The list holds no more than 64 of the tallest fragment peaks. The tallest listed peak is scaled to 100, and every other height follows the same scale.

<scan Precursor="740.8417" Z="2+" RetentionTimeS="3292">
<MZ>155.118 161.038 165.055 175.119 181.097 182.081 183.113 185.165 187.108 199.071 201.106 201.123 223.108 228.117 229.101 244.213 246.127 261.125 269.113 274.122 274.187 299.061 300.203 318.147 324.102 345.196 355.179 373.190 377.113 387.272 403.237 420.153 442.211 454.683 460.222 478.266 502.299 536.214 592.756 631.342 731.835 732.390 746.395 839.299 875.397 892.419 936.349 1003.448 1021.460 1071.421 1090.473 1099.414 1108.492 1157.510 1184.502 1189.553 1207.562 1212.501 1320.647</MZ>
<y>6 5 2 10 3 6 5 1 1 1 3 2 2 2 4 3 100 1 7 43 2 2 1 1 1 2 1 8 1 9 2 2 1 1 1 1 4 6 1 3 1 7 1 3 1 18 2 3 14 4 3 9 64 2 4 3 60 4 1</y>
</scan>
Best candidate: C(cam)IVSEC(cam)TEDLVR (0.99)
Modifications: carbamidomethylation on C1 and carbamidomethylation on C6 | Precursor mass error: -0.6 ppm | Share of listed intensity explained: 78% | Protein: Galactose/N-acetyl-D-galactosamine lectin heavy subunit 2 (hgl2, P23502) | Species: Entamoeba histolytica
Identified fragments: 175.119 y1, 274.187 y2, 387.272 y3, 502.299 y4, 631.342 y5, 732.390 y6, 892.419 y7, 1021.460 y8, 1108.492 y9, 1207.562 y10, 1320.647 y11, 274.122 b2, 373.190 b3, 460.222 b4, 875.397 y7-17, 1003.448 y8-18, 1189.553 y10-18, 355.179 b3-18, 442.211 b4-18, 246.127 a2, 345.196 a3, 731.835 parent-18^2, 187.108 int VS, 377.113 int SEC(cam)

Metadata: Sample origin: Entamoeba histolytica HM-1:IMSS. Conditions of this sample: strain: HM-1:IMSS; material: trophozoites; genotype: HA-EhRacM overexpression; treatment: DSP crosslinking; medium: BIS medium; extract: anti-HA co-immunoprecipitation eluate. The peptides come from proteins digested with trypsin. The mass spectrometer used for acquisition was Orbitrap Fusion Lumos.